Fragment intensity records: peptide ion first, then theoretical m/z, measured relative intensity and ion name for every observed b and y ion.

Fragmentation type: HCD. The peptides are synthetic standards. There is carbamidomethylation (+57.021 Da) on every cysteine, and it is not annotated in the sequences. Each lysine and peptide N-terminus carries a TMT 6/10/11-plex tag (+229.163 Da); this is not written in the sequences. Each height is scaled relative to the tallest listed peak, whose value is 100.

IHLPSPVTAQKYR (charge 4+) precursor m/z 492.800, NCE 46
(175.12, 15) = y1+
(240.66, 12) = b2++
(297.20, 2) = b3++
(338.18, 3) = y2+
(343.25, 100) = b1+
(389.24, 1) = b5++
(412.25, 1) = y4++
(447.77, 5) = y5++
(480.31, 100) = b2+
(498.30, 22) = y6++
(547.83, 14) = y7++
(593.40, 12) = b3+
(596.36, 31) = y8++
(639.87, 14) = y9++
(688.40, 4) = y10++
(695.44, 2) = y3+
(823.50, 2) = y4+
(894.54, 3) = y5+
(995.58, 7) = y6+
(1094.65, 3) = y7+
(1191.70, 2) = y8+

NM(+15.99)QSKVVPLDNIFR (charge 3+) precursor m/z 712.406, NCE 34
(175.12, 56) = y1+
(344.21, 22) = b1+
(532.30, 22) = b5++
(549.31, 100) = y4+
(581.84, 33) = b6++
(631.37, 67) = b7++
(793.95, 22) = b10++
(850.97, 11) = b11++
(874.48, 44) = y7+
(973.55, 11) = y8+

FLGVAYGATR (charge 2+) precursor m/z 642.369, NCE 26
(175.12, 40) = y1+
(377.24, 73) = b1+
(490.32, 48) = b2+
(547.34, 26) = b3+
(638.33, 61) = y6+
(646.41, 42) = b4+
(717.45, 46) = b5+
(794.42, 96) = y8+
(880.51, 25) = b6+
(907.50, 100) = y9+
(937.53, 31) = b7+
(1008.57, 34) = b8+
(1109.62, 33) = b9+

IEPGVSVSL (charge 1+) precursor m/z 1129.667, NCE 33
(219.13, 3) = y2+
(343.25, 29) = b1+
(472.30, 100) = b2+
(569.35, 4) = b3+
(626.37, 19) = b4+
(658.38, 25) = y7+
(725.44, 29) = b5+
(787.42, 4) = y8+
(812.47, 27) = b6+
(911.54, 16) = b7+
(998.57, 10) = b8+

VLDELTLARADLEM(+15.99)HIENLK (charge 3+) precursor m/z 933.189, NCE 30
(329.24, 42) = b1+
(376.28, 50) = y1+
(442.32, 17) = b2+
(489.36, 8) = y2+
(557.35, 67) = b3+
(603.40, 33) = y3+
(620.88, 17) = b9++
(686.39, 17) = b4+
(713.91, 100) = b11++
(732.45, 50) = y4+
(770.45, 8) = b12++
(834.97, 33) = b13++
(845.53, 25) = y5+
(900.52, 8) = b6+
(908.49, 17) = b14++
(977.02, 17) = b15++
(982.59, 17) = y6+
(1033.56, 17) = b16++
(1056.59, 17) = y16++
(1084.65, 8) = b8+
(1098.08, 17) = b17++
(1121.11, 50) = y17++
(1129.62, 8) = y7+
(1155.10, 17) = b18++
(1178.62, 17) = y18++
(1211.65, 17) = b19++
(1235.16, 33) = y19++
(1371.75, 17) = y9+
(1426.81, 8) = b11+

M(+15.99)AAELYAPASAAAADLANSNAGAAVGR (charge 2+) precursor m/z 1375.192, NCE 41
(175.12, 32) = y1+
(232.14, 14) = y2+
(331.21, 11) = y3+
(377.21, 32) = b1+
(402.25, 18) = y4+
(448.24, 25) = b2+
(473.28, 11) = y5+
(519.28, 25) = b3+
(530.30, 29) = y6+
(601.34, 29) = y7+
(648.32, 61) = b4+
(715.38, 14) = y8+
(761.41, 29) = b5+
(802.42, 18) = y9+
(916.46, 11) = y10+
(924.47, 14) = b6+
(987.50, 18) = y11+
(995.51, 14) = b7+
(1100.58, 100) = y12+
(1215.61, 11) = y13+
(1286.64, 7) = y14+
(1357.68, 7) = y15+
(1428.72, 7) = y16+
(1499.76, 7) = y17+
(1586.79, 7) = y18+
(1754.88, 14) = y20+

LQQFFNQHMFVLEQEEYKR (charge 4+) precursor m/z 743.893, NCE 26
(175.12, 12) = y1+
(343.25, 9) = b1+
(348.22, 6) = y3++
(412.75, 10) = y4++
(471.31, 18) = b2+
(477.27, 2) = y5++
(532.38, 2) = y2+
(541.30, 12) = y6++
(599.37, 42) = b3+
(605.82, 15) = y7++
(613.32, 15) = y12+++
(636.84, 28) = b8++
(656.01, 2) = y13+++
(662.36, 27) = y8++
(694.02, 3) = y14+++
(695.44, 4) = y3+
(702.36, 12) = b9++
(711.89, 36) = y9++
(743.04, 3) = y15+++
(746.44, 40) = b4+
(775.89, 11) = b10++
(785.43, 100) = y10++
(792.07, 2) = y16+++
(824.48, 4) = y4+
(825.43, 5) = b11++
(850.95, 98) = y11++
(881.97, 4) = b12++
(893.51, 22) = b5+
(919.48, 38) = y12++
(933.48, 2) = b18+++
(946.49, 2) = b13++
(953.53, 2) = y5+
(983.51, 8) = y13++
(1007.55, 26) = b6+
(1040.53, 8) = y14++
(1081.58, 5) = y6+
(1114.06, 3) = y15++
(1135.61, 38) = b7+
(1210.63, 6) = y7+
(1323.71, 8) = y8+
(1422.78, 4) = y9+
(1569.85, 3) = y10+
(1700.89, 2) = y11+

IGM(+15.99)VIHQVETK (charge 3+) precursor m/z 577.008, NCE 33
(343.25, 7) = b1+
(376.28, 30) = y1+
(400.28, 2) = b2+
(448.76, 61) = b6++
(477.32, 54) = y2+
(485.78, 45) = y6++
(512.79, 92) = b7++
(542.32, 4) = y7++
(547.31, 18) = b3+
(562.33, 34) = b8++
(606.37, 98) = y3+
(626.85, 15) = b9++
(646.38, 43) = b4+
(677.37, 4) = b10++
(705.43, 100) = y4+
(759.46, 52) = b5+
(833.49, 52) = y5+
(896.52, 13) = b6+
(970.55, 18) = y6+

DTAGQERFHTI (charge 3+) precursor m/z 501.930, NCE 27
(132.10, 5) = y1+
(233.15, 42) = y2+
(494.25, 16) = y8++
(517.28, 11) = y4+
(567.79, 21) = b8++
(636.32, 100) = b9++
(686.84, 11) = b10++

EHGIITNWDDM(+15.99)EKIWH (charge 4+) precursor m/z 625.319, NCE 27
(156.08, 100) = y1+
(248.64, 30) = b2++
(277.15, 80) = b3++
(333.69, 88) = b4++
(342.16, 41) = y2+
(359.21, 8) = b1+
(390.23, 35) = b5++
(440.76, 9) = b6++
(455.24, 7) = y3+
(496.27, 23) = b2+
(497.78, 13) = b7++
(544.79, 13) = y6++
(553.29, 95) = b3+
(602.31, 14) = y7++
(611.63, 4) = y12+++
(659.82, 28) = y8++
(666.38, 92) = b4+
(705.85, 6) = b10++
(714.02, 5) = y15+++
(752.86, 40) = y9++
(779.46, 15) = b5+
(809.88, 33) = y10++
(812.50, 5) = y4+
(860.40, 58) = y11++
(916.95, 19) = y12++
(994.55, 6) = b7+

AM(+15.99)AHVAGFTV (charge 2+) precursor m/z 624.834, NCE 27
(219.13, 19) = y2+
(366.20, 3) = y3+
(378.21, 42) = b5++
(413.73, 59) = b6++
(423.22, 2) = y4+
(442.24, 100) = b7++
(448.24, 2) = b2+
(494.26, 10) = y5+
(515.77, 93) = b8++
(519.28, 3) = b3+
(566.29, 67) = b9++
(593.33, 54) = y6+
(656.34, 20) = b4+
(730.39, 1) = y7+
(755.41, 21) = b5+
(826.44, 9) = b6+
(883.47, 6) = b7+
(1030.53, 5) = b8+